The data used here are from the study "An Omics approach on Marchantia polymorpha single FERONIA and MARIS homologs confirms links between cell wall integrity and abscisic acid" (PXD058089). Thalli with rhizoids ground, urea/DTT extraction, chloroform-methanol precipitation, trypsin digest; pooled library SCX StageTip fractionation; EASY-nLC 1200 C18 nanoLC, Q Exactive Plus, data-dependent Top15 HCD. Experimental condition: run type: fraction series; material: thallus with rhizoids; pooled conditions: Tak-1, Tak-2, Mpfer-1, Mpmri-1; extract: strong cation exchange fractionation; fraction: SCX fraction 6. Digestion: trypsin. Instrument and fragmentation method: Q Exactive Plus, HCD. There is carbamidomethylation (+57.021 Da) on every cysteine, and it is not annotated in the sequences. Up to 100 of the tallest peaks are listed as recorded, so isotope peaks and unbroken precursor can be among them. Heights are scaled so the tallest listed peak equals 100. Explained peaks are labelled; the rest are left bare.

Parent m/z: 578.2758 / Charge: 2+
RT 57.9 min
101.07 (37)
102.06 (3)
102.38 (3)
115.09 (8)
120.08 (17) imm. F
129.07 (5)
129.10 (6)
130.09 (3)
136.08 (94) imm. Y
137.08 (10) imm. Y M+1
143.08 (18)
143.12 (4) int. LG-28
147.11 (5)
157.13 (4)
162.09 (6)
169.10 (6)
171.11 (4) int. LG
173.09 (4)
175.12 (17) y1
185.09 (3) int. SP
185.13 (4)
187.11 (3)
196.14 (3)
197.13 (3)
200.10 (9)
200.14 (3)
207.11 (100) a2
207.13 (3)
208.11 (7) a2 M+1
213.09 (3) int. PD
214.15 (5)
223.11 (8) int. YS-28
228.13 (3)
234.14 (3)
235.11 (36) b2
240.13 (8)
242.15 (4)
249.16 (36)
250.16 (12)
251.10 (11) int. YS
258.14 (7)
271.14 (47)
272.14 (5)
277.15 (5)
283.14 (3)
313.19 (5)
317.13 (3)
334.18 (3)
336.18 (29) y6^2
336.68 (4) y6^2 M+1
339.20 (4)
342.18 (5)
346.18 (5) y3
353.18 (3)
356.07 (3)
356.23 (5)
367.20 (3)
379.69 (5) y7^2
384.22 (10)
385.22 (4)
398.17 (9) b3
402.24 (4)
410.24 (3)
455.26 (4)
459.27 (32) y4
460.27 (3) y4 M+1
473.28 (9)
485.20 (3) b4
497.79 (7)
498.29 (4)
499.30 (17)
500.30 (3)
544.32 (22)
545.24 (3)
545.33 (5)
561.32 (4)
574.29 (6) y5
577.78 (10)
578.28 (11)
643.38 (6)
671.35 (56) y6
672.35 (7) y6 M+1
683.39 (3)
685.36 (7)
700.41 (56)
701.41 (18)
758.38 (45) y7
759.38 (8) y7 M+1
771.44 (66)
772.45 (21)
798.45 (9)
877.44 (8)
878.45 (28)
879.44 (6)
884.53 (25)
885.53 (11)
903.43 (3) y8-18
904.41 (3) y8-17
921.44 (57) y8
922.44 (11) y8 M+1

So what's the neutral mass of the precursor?
In daltons, 1154.537, from (m/z − 1.00728) × 2.

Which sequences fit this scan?
SFYSPDLGNR [almost certain]
Looks chimeric with: AAQIAGVAANLR (2+, m/z 577.84): 143.08 = b2; 271.14 = b3; 384.22 = b4; 402.24 = y3; 455.26 = b5; 473.28 = y4; 544.32 = y5; 643.38 = y6; 700.41 = y7; 771.44 = y8; 884.53 = y9